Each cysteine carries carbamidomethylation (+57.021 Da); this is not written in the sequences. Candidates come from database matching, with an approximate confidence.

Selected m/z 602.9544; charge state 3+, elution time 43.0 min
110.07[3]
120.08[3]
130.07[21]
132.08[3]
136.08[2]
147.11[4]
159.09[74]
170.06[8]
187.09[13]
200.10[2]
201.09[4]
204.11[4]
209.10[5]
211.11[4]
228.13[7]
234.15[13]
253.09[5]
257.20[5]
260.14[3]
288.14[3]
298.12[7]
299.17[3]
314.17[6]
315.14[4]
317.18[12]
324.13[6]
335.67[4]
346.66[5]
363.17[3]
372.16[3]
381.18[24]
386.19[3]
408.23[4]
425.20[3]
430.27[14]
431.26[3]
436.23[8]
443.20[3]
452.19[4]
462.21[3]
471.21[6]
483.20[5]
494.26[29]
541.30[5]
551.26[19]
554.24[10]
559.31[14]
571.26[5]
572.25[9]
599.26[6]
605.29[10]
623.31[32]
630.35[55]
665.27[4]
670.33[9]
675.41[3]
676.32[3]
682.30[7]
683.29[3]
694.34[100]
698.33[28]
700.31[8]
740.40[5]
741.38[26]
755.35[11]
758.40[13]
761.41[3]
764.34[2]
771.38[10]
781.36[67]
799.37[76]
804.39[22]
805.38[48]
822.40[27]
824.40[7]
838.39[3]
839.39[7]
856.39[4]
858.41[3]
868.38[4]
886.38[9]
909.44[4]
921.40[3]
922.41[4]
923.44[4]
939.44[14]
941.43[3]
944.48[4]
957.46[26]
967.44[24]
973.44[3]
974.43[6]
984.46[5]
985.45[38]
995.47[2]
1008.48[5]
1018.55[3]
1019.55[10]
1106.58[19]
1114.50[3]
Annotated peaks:
  147.11 y1 +K
  234.15 y2 +S
  381.18 y3 +M[+15.9949]
  494.26 y4 +I
  623.31 y5 +E
  694.34 y6 +A
  822.40 y7 +Q
  1008.48 y8 +W
  228.13 b2 +VQ
  299.17 b3 +A
  436.23 b4 +H
  551.26 b5 +D
  698.33 b6 +F
  799.37 b7 +T
  985.45 b8 +W
  317.18 y3-CH4SO
  363.17 y3-H2O
  430.27 y4-CH4SO
  559.31 y5-CH4SO
  605.29 y5-H2O
  630.35 y6-CH4SO
  804.39 y7-H2O
  805.38 y7-NH3
  944.48 y8-CH4SO
  211.11 b2-NH3
  781.36 b7-H2O
  967.44 b8-H2O
  408.23 a4
  670.33 a6
  771.38 a7
  957.46 a8
  200.10 internal-QA
  201.09 internal-AE
  209.10 internal-AH
  253.09 internal-HD
  260.14 internal-TW-CO
  288.14 internal-TW
  314.17 internal-AEI
  315.14 internal-WQ
  324.13 internal-AHD
  452.19 internal-QAHD
  110.07 immonium H
  120.08 immonium F
  159.09 immonium W
Match: VQAHDFTWQAEIM[+15.9949]SK, confident
PTMs: oxidation on M13
Molecular formula: C80H119N21O25S
Theoretical neutral mass: 1805.8407 Da
Precursor mass error: +0.4 ppm
Bond coverage: 13 of 14
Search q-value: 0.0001
Neutral mass: 1805.841 Da

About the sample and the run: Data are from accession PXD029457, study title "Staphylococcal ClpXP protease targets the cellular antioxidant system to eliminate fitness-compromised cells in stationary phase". Material from Staphylococcus aureus was analysed. Cleavage enzyme: trypsin. Spectra were acquired on Orbitrap Fusion Lumos.